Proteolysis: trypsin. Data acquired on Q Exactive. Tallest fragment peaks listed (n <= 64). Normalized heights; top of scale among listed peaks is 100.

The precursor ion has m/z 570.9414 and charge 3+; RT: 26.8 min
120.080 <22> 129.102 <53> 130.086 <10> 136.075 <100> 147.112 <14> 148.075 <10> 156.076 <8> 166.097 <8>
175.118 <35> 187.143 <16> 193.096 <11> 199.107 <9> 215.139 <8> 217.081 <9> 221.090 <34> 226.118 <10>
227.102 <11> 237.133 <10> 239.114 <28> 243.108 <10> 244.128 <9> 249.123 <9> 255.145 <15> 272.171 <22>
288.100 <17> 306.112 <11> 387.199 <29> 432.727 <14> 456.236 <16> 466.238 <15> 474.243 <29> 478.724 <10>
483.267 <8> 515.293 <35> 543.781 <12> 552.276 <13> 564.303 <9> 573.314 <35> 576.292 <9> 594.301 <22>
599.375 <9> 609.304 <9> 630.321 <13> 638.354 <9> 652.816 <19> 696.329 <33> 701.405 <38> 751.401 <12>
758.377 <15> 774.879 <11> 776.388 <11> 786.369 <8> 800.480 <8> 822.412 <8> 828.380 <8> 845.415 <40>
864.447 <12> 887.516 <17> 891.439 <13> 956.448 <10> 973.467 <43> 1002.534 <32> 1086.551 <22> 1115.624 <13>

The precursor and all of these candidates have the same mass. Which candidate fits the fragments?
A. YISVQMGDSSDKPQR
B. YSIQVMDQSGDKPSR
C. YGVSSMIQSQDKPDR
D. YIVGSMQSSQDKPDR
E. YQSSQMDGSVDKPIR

Option C.

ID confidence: high
Annotation: y1 = 175.12; y3 = 387.20; y4 = 515.29; y5 = 630.32; y6 = 758.38; y7 = 845.42; y8 = 973.47; y9 = 1086.55; y9++ = 543.78; y10++ = 609.30; y11++ = 652.82; y12++ = 696.33; b2 = 221.09; y7-NH3 = 828.38; y8-NH3 = 956.45; y8-NH3++ = 478.72; a2 = 193.10; internal-DK = 244.13; internal-SSM-H2O = 288.10; internal-SSM = 306.11; imm. Y = 136.08